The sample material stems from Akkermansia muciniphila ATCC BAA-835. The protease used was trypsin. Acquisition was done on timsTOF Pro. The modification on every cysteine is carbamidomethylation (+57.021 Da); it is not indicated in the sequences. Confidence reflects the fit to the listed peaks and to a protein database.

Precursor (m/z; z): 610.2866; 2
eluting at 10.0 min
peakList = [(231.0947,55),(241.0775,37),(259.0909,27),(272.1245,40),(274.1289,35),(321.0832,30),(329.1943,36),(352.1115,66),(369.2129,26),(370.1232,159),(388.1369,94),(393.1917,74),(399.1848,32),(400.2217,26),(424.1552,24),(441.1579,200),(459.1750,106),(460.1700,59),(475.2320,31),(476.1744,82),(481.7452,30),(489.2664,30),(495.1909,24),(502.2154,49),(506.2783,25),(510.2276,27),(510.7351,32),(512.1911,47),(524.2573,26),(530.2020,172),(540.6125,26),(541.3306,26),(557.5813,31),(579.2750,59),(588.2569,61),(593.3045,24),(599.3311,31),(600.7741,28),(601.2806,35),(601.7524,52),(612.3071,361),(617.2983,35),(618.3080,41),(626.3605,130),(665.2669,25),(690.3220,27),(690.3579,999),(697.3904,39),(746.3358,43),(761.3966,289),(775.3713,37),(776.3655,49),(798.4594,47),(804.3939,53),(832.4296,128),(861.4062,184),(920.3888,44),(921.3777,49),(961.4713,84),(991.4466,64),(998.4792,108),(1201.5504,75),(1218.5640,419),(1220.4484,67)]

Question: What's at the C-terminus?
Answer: R, that is, arginine.

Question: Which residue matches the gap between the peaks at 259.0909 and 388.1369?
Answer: The gap is 129.0460, which matches glutamate (E), residue mass 129.0426.

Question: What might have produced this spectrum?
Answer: EEEAAPSIAM(ox)R (confidence 90%)

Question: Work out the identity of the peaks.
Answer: 231.09 (a2), 241.08 (b2-H2O), 259.09 (b2), 272.12 (internal EAA), 329.19 (y3-CH4SO), 369.21 (internal APSI), 370.12 (b3-H2O), 388.14 (b3), 393.19 (y3), 441.16 (b4-H2O), 459.18 (b4), 502.22 (a5), 506.28 (y4), 512.19 (b5-H2O), 530.20 (b5), 593.30 (y5), 601.28 (parent-H2O^2), 626.36 (y6-CH4SO), 690.36 (y6), 761.40 (y7), 832.43 (y8), 961.47 (y9)

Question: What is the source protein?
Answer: FHA domain containing protein (Amuc_0726, B2UQ28), residues 112 to 122.

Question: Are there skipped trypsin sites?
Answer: No site was missed.